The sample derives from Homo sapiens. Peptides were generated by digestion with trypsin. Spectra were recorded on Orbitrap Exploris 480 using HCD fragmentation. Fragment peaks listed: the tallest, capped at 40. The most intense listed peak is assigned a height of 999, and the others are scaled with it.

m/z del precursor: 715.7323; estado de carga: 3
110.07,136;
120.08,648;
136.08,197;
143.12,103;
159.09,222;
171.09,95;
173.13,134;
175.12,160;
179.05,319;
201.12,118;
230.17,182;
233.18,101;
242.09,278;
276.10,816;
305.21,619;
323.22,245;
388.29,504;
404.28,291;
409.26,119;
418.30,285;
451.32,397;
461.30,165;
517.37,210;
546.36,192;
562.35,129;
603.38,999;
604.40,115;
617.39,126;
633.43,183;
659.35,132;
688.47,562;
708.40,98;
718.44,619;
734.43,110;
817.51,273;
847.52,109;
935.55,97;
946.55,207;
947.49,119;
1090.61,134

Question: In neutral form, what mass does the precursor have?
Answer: Taking the proton mass 1.00728 off the m/z and then multiplying by 3 gives 2144.175 Da.

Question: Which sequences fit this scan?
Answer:
  (+304.21)-VLSNVESGFSLK(+304.21)PC(+57.02), 0.99

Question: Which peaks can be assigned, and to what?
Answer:
* 179.05 = y1 +C(+57.02)
* 276.10 = y2 +P
* 708.40 = y3 +K(+304.21)
* 404.28 = b1 +(+304.21)-V
* 517.37 = b2 +L
* 604.40 = b3 +S
* 718.44 = b4 +N
* 817.51 = b5 +V
* 946.55 = b6 +E
* 1090.61 = b8 +SG
* 935.55 = b12²⁺
* 633.43 = internal SLK(+304.21)
* 120.08 = imm(F)
* 305.21 = cleaved tag